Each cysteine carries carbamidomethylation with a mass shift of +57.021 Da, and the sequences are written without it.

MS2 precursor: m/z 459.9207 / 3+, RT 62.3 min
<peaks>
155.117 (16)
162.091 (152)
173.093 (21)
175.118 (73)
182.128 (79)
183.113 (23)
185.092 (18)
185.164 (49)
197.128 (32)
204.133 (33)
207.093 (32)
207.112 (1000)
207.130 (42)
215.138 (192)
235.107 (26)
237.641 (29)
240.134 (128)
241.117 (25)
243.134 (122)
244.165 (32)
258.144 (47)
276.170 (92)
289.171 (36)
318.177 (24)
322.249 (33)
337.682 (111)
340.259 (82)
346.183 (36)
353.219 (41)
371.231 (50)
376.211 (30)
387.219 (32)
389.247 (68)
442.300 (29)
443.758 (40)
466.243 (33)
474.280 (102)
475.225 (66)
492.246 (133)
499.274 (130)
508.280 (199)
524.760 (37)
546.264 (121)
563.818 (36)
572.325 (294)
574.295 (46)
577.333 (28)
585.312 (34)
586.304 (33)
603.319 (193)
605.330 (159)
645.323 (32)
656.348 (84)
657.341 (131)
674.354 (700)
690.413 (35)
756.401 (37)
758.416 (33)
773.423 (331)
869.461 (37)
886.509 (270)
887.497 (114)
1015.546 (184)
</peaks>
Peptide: SFKELVAERNGK (99%)
Monoisotopic mass: 1376.7412 Da | Error: -0.7 ppm | Intensity explained: 79% | Bond coverage: 9 of 11 | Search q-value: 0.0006 | Observed mass: 1376.740 Da | Stretches of unproven order: S1-F2, G11-K12
Fragment matches:
ion	m/z
y2	204.13
a2	207.11
EL-CO internal	215.14
b2	235.11
y4++	237.64
KE-H2O internal	240.13
EL internal	243.13
KE internal	258.14
FK internal	276.17
y3	318.18
y6++	337.68
KEL-H2O internal	353.22
KEL internal	371.23
y7++	387.22
y8++	443.76
y4	474.28
b4-NH3	475.23
b4	492.25
y9-H2O++	499.27
y9++	508.28
y10-NH3++	563.82
y10++	572.33
a5	577.33
y5-H2O	585.31
y5	603.32
b5	605.33
y6-H2O	656.35
y6-NH3	657.34
y6	674.35
y7-NH3	756.40
b7-NH3	758.42
y7	773.42
y8	886.51
y9	1015.55

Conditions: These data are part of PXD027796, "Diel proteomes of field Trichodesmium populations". Conditions of this sample: organism: Trichodesmium; material: colonies of mixed morphology; setting: open ocean surface, subtropical Atlantic; extract: SDS protein extract, tryptic digest. enzyme=trypsin. What were the spectra measured on? Q Exactive HF.